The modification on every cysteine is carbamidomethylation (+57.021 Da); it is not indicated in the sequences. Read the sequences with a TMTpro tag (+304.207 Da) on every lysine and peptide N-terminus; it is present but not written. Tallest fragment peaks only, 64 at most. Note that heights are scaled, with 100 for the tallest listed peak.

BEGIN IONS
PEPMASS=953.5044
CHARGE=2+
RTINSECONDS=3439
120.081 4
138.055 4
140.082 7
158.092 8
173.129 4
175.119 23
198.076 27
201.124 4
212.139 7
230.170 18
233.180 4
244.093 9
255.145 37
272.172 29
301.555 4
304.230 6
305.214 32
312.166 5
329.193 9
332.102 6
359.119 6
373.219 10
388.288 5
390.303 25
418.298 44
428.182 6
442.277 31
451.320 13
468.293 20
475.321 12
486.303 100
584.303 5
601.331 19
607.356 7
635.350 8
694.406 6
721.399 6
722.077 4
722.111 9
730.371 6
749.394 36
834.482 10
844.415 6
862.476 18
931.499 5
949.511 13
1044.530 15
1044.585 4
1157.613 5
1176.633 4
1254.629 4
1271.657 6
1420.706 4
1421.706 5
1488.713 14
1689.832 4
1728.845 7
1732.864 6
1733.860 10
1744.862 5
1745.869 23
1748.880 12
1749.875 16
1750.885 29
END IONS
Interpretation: LGCNISINEDITPR (0.99)
Modified residues: only the fixed ones
Elemental formula: C74[13C]7H137N21[15N]2O27S
Calculated monoisotopic mass: 1904.9951 Da
Precursor error: -0.4 ppm
From protein: AMSH-like protease (Stambpl1, M0RA63)
Organism: Rattus norvegicus
Neutral mass: 1904.994 Da
Peak assignments: 158.092: y1-NH3, 173.129: internal IS-CO, 175.119: y1, 201.124: internal IS, 244.093: internal NE, 255.145: y2-NH3, 272.172: y2, 305.214: whole tag, 332.102: internal GCN, 359.119: internal NED, 373.219: y3, 390.303: a1, 418.298: b1, 468.293: y4-H2O, 475.321: b2, 486.303: y4, 584.303: y5-NH3, 601.331: y5, 607.356: a3, 635.350: b3, 721.399: a4, 730.371: y6, 749.394: b4, 834.482: a5, 844.415: y7, 862.476: b5, 931.499: b6-H2O, 949.511: b6, 1044.530: y9, 1044.585: b7-H2O, 1157.613: y10, 1176.633: b8, 1254.629: y11-NH3, 1271.657: y11, 1420.706: b10, 1421.706: b10 isotope, 1488.713: y13

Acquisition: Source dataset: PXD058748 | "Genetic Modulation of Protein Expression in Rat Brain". The biological source of the sample is Rattus norvegicus. Experimental condition: material: whole brain. Digestion enzyme: trypsin. Mass spectrometer: Orbitrap Fusion. Fragmentation method: HCD.